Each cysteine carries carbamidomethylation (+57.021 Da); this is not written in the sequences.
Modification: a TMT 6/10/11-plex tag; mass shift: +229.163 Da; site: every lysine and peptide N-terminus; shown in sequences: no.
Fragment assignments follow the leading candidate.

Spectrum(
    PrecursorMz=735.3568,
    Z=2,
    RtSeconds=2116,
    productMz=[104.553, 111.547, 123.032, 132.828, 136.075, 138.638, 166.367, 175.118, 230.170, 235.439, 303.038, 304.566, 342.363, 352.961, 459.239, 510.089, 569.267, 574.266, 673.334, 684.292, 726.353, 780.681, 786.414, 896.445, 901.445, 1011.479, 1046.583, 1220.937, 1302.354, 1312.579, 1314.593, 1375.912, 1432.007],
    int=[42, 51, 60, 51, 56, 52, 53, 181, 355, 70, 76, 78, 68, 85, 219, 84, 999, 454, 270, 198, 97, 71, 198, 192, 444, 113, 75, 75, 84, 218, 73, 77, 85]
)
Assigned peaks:
* 175.118 = y1
* 569.267 = y5
* 684.292 = y6
* 896.445 = y8
* 1011.479 = y9
* 459.239 = b2
* 574.266 = b3
* 673.334 = b4
* 786.414 = b5
* 901.445 = b6
* 726.353 = precursor-H2O++
* 136.075 = immonium Y
* 230.170 = intact tag
Shortlist:
1) NDDVIN[Deamidated]SSGYR: 99%
Formula: C58[13C]4H97N16[15N]O24 | Backbone bonds with an ion: 6 of 10 | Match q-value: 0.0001 | Precursor neutral mass: 1468.699 Da | Stretches of unproven order: N1-D2, S7-Y10

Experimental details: Material from Felis catus was analysed. Sample conditions: material: kidney cortex. The proteins had been digested by trypsin. Measured on Orbitrap Fusion Lumos.